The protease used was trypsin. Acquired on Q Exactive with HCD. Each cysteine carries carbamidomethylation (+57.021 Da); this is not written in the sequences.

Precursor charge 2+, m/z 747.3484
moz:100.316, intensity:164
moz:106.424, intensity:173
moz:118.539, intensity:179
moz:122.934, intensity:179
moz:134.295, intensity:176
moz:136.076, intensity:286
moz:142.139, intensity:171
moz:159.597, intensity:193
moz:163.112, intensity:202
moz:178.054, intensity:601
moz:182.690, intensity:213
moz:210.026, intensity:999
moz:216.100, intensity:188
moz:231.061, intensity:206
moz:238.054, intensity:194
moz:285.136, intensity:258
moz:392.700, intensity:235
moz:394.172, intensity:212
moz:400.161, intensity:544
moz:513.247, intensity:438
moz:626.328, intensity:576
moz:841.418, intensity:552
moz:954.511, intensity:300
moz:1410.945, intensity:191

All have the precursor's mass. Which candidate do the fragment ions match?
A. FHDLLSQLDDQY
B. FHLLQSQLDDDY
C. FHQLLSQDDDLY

FHDLLSQLDDQY, candidate A. b and y ions matched: 6 for A, 1 for B and 1 for C.

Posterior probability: 99%
Ions assigned: imm(Y) = 136.076; b2 = 285.136; b3 = 400.161; b4 = 513.247; b5 = 626.328; b7 = 841.418; b8 = 954.511